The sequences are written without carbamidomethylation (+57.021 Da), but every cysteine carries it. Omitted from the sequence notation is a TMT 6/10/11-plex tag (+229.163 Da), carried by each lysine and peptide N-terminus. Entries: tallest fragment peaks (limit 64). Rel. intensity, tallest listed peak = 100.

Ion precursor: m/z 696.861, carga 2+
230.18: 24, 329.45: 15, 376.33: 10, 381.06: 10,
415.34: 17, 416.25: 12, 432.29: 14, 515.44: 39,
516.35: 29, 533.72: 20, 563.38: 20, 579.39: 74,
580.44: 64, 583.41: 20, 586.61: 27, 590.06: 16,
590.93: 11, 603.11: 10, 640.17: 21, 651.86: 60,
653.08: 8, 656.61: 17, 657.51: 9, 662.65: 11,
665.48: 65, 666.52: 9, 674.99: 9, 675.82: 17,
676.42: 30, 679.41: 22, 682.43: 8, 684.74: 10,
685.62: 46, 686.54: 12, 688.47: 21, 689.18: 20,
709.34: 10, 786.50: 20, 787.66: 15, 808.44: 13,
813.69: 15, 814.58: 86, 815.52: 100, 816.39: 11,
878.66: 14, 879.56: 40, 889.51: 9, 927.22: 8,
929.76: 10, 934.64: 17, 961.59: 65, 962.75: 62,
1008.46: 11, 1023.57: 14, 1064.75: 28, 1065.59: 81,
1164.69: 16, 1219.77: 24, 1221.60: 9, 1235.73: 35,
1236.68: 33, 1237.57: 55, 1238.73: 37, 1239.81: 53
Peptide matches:
1. VGEAVEFPCR [99%]
Theoretical neutral mass: 1391.7070 Da
Cleavages seen: 5 of 9
Measured neutral mass: 1391.707 Da
Residues the ladder does not order: G2-E3, A4-V5, P8-R10
Marked peaks:
ion	m/z
b6	814.58
y4	579.39
b7	961.59
b5	685.62
b3	515.44
b1	329.45
y7	878.66
y3	432.29
b5 isotope	686.54

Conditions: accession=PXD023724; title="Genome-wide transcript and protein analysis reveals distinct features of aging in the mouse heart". The sample analysed here came from Mus musculus. Sample details: strain: Diversity Outbred; material: heart; mixed in run: 10 mice of ages 6, 12 and 18 months, both sexes. The proteins had been digested by trypsin. The measurements used Orbitrap Fusion as the mass spectrometer and CID for fragmentation. The fragment scans are low resolution (about ±0.5 m/z).